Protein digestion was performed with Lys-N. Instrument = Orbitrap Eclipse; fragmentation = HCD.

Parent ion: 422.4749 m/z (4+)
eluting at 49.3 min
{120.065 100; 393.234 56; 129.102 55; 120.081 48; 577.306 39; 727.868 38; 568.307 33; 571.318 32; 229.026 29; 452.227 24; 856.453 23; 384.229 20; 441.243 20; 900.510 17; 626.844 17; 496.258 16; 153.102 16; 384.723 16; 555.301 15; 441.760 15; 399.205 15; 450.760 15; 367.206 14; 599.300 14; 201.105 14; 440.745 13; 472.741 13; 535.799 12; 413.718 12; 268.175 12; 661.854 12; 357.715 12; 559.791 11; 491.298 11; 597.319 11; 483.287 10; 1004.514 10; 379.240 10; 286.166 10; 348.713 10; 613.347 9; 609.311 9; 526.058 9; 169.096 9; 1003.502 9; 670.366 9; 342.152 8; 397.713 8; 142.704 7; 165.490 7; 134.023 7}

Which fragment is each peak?
120.07 y1 +T, 452.23 b4, 599.30 b5 +F, 577.31 b10^2, 626.84 b11^2 +V, 670.37 b12^2 +S, 727.87 b13^2 +D, 535.80 y10-18^2, 568.31 b10-18^2, 661.85 b12-17^2, 120.08 immonium F

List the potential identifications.
KEGHFPRVTTVSDLT
Posterior probability: 0.99

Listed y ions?
y1.

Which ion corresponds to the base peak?
It is y1 at m/z 120.065: the last residue (T), charge 1+.